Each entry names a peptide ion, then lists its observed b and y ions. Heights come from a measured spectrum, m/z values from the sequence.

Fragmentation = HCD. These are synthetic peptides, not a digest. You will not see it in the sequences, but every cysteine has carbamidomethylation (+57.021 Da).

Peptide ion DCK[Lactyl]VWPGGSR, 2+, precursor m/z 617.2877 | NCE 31
175.1190 368 y1
319.1725 3 y3
330.1666 54 y6 2+
376.1939 140 y4
429.6944 16 b6 2+
473.2467 902 y5
659.3260 999 y6
758.3944 591 y7
958.5105 242 y8
1118.5411 3 y9

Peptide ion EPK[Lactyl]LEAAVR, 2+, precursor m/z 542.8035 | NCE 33
175.1190 257 y1
227.1026 13 b2
274.1874 77 y2
345.2245 151 y3
416.2616 493 y4
427.2187 43 b3
429.7558 66 y7 2+
478.2822 106 y8 2+
545.3042 999 y5
658.3882 771 y6
740.3825 49 b6
858.5043 265 y7
955.5571 9 y8

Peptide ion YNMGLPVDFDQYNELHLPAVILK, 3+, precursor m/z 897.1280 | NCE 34
147.1128 207 y1
260.1969 310 y2
278.1135 999 b2
373.2809 247 y3
409.1540 75 b3
445.7947 15 y8 2+
466.1755 227 b4
472.3493 93 y4
543.3865 40 y5
579.2595 124 b5
623.8795 11 y11 2+
640.4392 939 y6
676.3123 9 b6
705.4112 9 y12 2+
753.5233 270 y7
769.4405 37 y13 2+
826.9540 37 y14 2+
890.5822 253 y8
900.4882 87 y15 2+
958.0016 142 y16 2+
1003.6663 128 y9
1007.5358 32 y17 2+
1056.0623 414 y18 2+
1112.6042 13 y19 2+
1132.7089 88 y10
1141.1150 26 y20 2+
1246.7518 208 y11
1409.8151 132 y12
1537.8737 75 y13
1652.9006 80 y14
1799.9690 30 y15
1914.9960 33 y16

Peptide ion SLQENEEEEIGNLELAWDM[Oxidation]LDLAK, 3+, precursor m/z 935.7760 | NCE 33
147.1128 259 y1
201.1234 308 b2
218.1499 266 y2
329.1819 250 b3
331.2340 315 y3
446.2609 353 y4
458.2245 135 b4
504.2469 60 y8 2+
539.7655 26 y9 2+
559.3450 183 y5
572.2675 95 b5
701.3101 257 b6
706.3804 318 y6
821.4073 728 y7
830.3527 135 b7
959.3953 168 b8
988.4877 36 y17 2+
1007.4866 999 y8
1078.5238 953 y9
1088.4379 450 b9
1191.6078 532 y10
1201.5219 163 b10
1258.5433 89 b11
1320.6504 349 y11
1372.5863 106 b12
1433.7345 38 y12
1485.6704 57 b13
1547.7775 45 y13
1604.7988 66 y14

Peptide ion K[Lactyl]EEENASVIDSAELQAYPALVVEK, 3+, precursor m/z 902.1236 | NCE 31
147.1128 385 y1
276.1554 202 y2
330.1660 228 b2
375.2238 341 y3
378.2367 65 y7 2+
387.1692 136 b6 2+
459.2086 185 b3
459.7684 16 y8 2+
474.2922 543 y4
480.2195 136 b8 2+
536.7615 172 b9 2+
559.3162 28 y10 2+
587.3763 105 y5
588.2512 174 b4
594.2750 60 b10 2+
637.7910 69 b11 2+
658.4134 38 y6
702.2941 40 b5
755.4662 999 y7
759.4141 62 y14 2+
773.3312 262 b6
794.3729 19 b14 2+
860.3632 189 b7
893.9207 90 b16 2+
918.5295 624 y8
959.4316 443 b8
975.4524 18 b17 2+
989.5666 556 y9
1072.5157 78 b9
1117.6252 369 y10
1123.5812 23 y21 2+
1165.5735 9 b21 2+
1187.5426 110 b10
1230.7092 132 y11
1274.5747 29 b11
1279.6290 5 b23 2+
1345.6118 43 b12
1359.7518 126 y12
1430.7889 51 y13
1474.6544 73 b13
1517.8210 58 y14
1587.7384 5 b14
1745.9320 9 y16

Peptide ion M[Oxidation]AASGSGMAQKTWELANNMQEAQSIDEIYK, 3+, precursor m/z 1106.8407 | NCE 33
147.1128 413 y1
310.1761 999 y2
423.2602 429 y3
552.3028 254 y4
667.3297 532 y5
867.4458 595 y7
995.5044 268 y8
1066.5415 895 y9
1195.5841 422 y10

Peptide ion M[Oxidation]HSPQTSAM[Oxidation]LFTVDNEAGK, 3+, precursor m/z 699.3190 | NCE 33
147.1128 180 y1
204.1343 194 y2
275.1714 280 y3
285.1016 293 b2
299.1261 42 b5 2+
372.1336 258 b3
393.1660 58 b7 2+
404.2140 110 y4
428.6845 220 b8 2+
502.2022 259 b9 2+
518.2569 279 y5
597.2449 129 b5
632.2784 34 b11 2+
633.2839 561 y6
698.2927 109 b6
732.3522 484 y7
785.3246 79 b7
833.4000 999 y8
856.3618 429 b8
980.4683 725 y9
1003.3972 460 b9
1093.5524 288 y10
1116.4812 156 b10
1240.5878 41 y11

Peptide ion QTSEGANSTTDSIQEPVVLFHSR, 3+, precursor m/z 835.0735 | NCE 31
175.1190 332 y1
200.1086 9 y3 2+
230.1135 316 b2
262.1510 126 y2
317.1456 39 b3
379.7190 44 y6 2+
399.2099 272 y3
429.2532 10 y7 2+
446.1881 7 b4
477.7796 260 y8 2+
503.2096 28 b5
546.2783 369 y4
574.2467 21 b6
659.3624 237 y5
758.4308 227 y6
857.4992 94 y7
864.9494 9 y15 2+
908.4654 47 y16 2+
954.5519 999 y8
965.4869 68 y17 2+
977.4171 10 b10
1001.0054 18 y18 2+
1029.5161 34 y19 2+
1083.5946 194 y9
1092.4440 19 b11
1137.5535 77 y21 2+
1179.4761 26 b12
1211.6531 207 y10
1292.5601 39 b13
1324.7372 23 y11
1411.7692 27 y12
1549.6613 19 b15

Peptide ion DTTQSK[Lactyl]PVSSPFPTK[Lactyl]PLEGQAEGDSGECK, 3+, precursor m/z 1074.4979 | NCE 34
147.1128 946 y1
217.0819 999 b2
733.3363 494 b6
1043.0229 678 b18 2+

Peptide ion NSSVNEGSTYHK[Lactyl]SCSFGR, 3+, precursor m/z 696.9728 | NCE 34
175.1190 236 y1
202.0822 999 b2
232.1404 145 y2
289.1143 151 b3
379.2088 159 y3
466.2408 190 y4
729.8251 294 y12 2+
1458.6431 83 y12

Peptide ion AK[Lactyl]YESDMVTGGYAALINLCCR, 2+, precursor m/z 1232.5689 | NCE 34
175.1190 976 y1
272.1605 999 b2
435.2238 471 b3
627.3101 323 y10 2+
722.3073 317 y5
723.3163 492 b13 2+
766.3254 356 b6

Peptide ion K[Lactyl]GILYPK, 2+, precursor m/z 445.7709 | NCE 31
147.1128 999 y1
244.1656 873 y2
258.1448 281 b2
324.1918 62 b5 2+
371.2289 301 b3
407.2289 160 y3
484.3130 89 b4
520.3130 102 y4
633.3970 46 y5
647.3763 46 b5
690.4185 241 y6